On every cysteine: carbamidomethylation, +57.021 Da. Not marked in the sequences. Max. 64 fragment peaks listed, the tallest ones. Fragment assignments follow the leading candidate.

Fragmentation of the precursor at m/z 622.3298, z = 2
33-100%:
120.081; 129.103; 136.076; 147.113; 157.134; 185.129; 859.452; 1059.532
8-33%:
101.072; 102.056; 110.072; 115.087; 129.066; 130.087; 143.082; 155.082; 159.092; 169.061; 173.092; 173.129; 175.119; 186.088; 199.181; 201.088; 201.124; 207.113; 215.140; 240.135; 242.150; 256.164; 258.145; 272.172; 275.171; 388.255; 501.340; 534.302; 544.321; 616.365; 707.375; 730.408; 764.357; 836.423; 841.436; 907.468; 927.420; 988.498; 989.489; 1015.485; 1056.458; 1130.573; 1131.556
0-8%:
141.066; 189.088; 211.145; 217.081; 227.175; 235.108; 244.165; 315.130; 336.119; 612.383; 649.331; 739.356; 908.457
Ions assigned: 147.113 -> y1 +K, 275.171 -> y2 +Q, 388.255 -> y3 +L, 501.340 -> y4 +L, 616.365 -> y5 +D, 730.408 -> y6 +N, 859.452 -> y7 +E, 988.498 -> y8 +E, 1059.532 -> y9 +A, 1130.573 -> y10 +A, 185.129 -> b2 +LA, 256.164 -> b3 +A, 129.103 -> y1-H2O, 130.087 -> y1-NH3, 258.145 -> y2-NH3, 841.436 -> y7-H2O, 157.134 -> a2, 115.087 -> internal AA-CO, 143.082 -> internal AA, 173.092 -> internal AE-CO, 199.181 -> internal LL-CO, 201.088 -> internal AE, 227.175 -> internal LL, 242.150 -> internal LQ, 101.072 -> imm(Q), 102.056 -> imm(E)
Ranking:
1) LAAEENDLLQK: 0.99
Calculated monoisotopic mass: 1242.6456 Da | Mass error: -0.4 ppm | Matched intensity: 59% | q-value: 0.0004 | Source protein: Intraflagellar transport protein 22 (IFT22, Q381A3) | Position in protein: 197-207 | Stretches of unproven order: none

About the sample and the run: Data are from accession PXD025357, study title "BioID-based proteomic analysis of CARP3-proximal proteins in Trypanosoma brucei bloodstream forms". Organism of origin: Trypanosoma brucei. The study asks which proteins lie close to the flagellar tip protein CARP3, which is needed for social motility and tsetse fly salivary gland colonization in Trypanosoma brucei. Sample conditions: material: cells; time: bloodstream form. Proteolytic enzyme: trypsin. MS instrument: Q Exactive. Processing: isotope clusters collapsed and converted to charge 1; other peaks left as measured.